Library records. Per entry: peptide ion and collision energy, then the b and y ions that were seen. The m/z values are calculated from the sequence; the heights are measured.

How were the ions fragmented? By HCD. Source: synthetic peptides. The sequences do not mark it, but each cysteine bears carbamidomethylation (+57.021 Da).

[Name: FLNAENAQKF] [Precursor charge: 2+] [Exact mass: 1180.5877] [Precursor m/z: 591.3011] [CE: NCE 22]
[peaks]
166.09   230 y1; 261.16   340 b2; 294.18   220 y2; 375.20   160 b3; 461.22   100 y8 2+; 508.76   200 b9 2+; 517.77   80 y9 2+; 607.32   100 y5;
736.36   180 y6; 807.40   220 y7; 888.42   130 b8; 921.44   999 y8

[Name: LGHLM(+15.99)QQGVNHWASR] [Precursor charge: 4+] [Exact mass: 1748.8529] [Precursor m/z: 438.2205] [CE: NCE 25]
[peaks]
175.12   30 y1; 260.14   10 y4 2+; 262.15   30 y2; 284.65   50 b5 2+; 308.17   140 b3; 328.67   90 y5 2+; 333.19   210 y3; 348.68   180 b6 2+;
385.69   160 y6 2+; 412.71   60 b7 2+; 421.26   60 b4; 435.22   80 y7 2+; 441.22   20 b8 2+; 443.88   20 y11 3+; 463.73   999 y8 2+; 481.57   20 y12 3+;
519.27   619 y4; 527.26   20 y13 3+; 527.76   90 y9 2+; 546.26   380 y14 3+; 547.77   10 b10 2+; 568.29   120 b5; 591.79   40 y10 2+; 616.30   30 b11 2+;
656.33   70 y5; 665.31   30 y11 2+; 696.35   80 b6; 721.85   30 y12 2+; 770.37   60 y6

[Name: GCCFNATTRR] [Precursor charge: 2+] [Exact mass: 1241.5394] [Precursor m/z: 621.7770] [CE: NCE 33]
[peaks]
175.12   999 y1; 218.06   519 b2; 378.09   370 b3; 433.24   120 y7 2+; 513.25   390 y8 2+; 533.32   70 y4; 710.24   70 b6; 718.40   90 y6;
865.46   120 y7; 1068.43   350 b9

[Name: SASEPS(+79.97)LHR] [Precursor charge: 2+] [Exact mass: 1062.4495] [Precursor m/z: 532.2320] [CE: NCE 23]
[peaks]
159.08   290 b2; 175.12   90 y1; 246.11   170 b3; 312.18   70 y2; 345.16   290 y5 2+; 375.15   380 b4; 409.68   60 y6 2+; 425.26   30 y3;
453.20   679 y7 2+; 472.20   30 b5; 488.72   90 y8 2+; 592.26   30 y4; 689.31   999 y5; 818.36   80 y6; 889.35   50 b8; 905.39   390 y7

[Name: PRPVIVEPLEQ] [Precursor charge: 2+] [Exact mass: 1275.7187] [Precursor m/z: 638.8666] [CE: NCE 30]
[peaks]
147.08   759 y1; 254.16   190 b2; 276.12   280 y2; 331.72   40 b6 2+; 389.20   30 y3; 396.24   190 b7 2+; 444.77   500 b8 2+; 450.28   60 b4;
486.26   589 y4; 501.31   70 b9 2+; 563.37   170 b5; 565.83   90 b10 2+; 615.30   50 y5; 662.43   280 b6; 791.48   999 b7; 888.53   20 b8;
1001.61   450 b9; 1023.57   10 y9; 1130.66   440 b10

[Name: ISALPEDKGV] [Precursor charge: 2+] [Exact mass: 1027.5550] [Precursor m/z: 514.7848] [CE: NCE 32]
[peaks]
201.12   160 b2; 272.16   240 b3; 322.67   110 y6 2+; 379.21   30 y7 2+; 418.23   220 y4; 547.27   30 y5; 644.33   999 y6; 757.41   130 y7;
828.45   140 y8; 915.48   220 y9

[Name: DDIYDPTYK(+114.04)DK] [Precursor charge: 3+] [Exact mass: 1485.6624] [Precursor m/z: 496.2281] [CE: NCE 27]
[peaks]
147.11   160 y1; 231.06   380 b2; 262.14   110 y2; 334.17   60 y4 2+; 344.15   190 b3; 433.22   999 y6 2+; 490.74   140 y7 2+; 504.28   330 y3;
507.21   30 b4; 572.27   110 y8 2+; 622.24   90 b5; 628.81   40 y9 2+; 667.34   619 y4; 686.32   50 y10 2+; 768.39   90 y5; 865.44   539 y6;
980.47   230 y7; 1143.53   70 y8

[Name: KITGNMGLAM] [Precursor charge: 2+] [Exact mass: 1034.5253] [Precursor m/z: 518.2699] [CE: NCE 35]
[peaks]
150.06   999 y1; 221.10   599 y2; 242.19   50 b2; 323.17   30 b6 2+; 334.18   20 y3; 343.23   30 b3; 351.68   110 b7 2+; 514.30   80 b5;
645.34   50 b6; 702.36   300 b7; 815.44   300 b8; 886.48   110 b9

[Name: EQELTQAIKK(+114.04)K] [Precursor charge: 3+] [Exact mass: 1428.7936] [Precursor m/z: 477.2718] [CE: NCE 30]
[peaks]
147.11   50 y1; 258.11   70 b2; 315.72   30 y4 2+; 351.24   70 y5 2+; 389.25   100 y2; 415.27   160 y6 2+; 465.79   999 y7 2+; 517.35   170 y3;
522.33   430 y8 2+; 586.85   559 y9 2+; 630.43   160 y4; 650.88   30 y10 2+; 701.47   300 y5; 829.53   90 y6; 930.57   90 y7

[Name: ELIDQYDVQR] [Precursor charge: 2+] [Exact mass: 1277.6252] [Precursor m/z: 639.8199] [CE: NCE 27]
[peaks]
175.12   110 y1; 243.13   719 b2; 303.18   170 y2; 356.22   80 b3; 402.25   190 y3; 404.70   50 y6 2+; 462.21   40 y7 2+; 471.24   40 b4;
517.27   370 y4; 518.76   140 y8 2+; 575.30   30 y9 2+; 599.30   30 b5; 680.34   569 y5; 808.39   340 y6; 923.42   999 y7; 1036.51   400 y8